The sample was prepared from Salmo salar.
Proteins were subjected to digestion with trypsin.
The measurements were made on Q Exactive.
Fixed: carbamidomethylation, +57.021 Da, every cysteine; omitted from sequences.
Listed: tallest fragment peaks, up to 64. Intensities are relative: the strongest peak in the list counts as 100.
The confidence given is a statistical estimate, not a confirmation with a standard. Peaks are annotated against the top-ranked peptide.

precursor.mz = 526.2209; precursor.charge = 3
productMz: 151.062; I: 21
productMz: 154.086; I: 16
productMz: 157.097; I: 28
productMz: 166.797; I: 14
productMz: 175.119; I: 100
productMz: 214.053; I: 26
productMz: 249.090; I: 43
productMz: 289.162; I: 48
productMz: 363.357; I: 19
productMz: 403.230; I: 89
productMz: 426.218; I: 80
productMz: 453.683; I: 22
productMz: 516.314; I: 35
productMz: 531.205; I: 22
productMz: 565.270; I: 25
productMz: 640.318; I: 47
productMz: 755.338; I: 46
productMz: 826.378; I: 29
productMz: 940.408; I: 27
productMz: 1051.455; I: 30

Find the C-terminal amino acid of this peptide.
R (arginine).

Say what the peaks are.
m/z 175.119: y1
m/z 426.218: y3
m/z 289.162: y2
m/z 640.318: y5
m/z 755.338: y6
m/z 249.090: b2
m/z 1051.455: y9-NH3
m/z 826.378: y7
m/z 940.408: y8

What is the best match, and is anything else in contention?
TM[+15.9949]MEQNADDVHNR
Reliability: 0.95

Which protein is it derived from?
Apolipoprotein Eb (LOC106605689, A0A1S3RXT3), residues 170 to 182.

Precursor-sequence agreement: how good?
The calculated m/z is 526.2208, so the error is +0.2 ppm.

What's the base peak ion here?
The peak at m/z 175.119 is the ion y1, which here means the last residue (R), charge 1+.

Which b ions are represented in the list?
b2.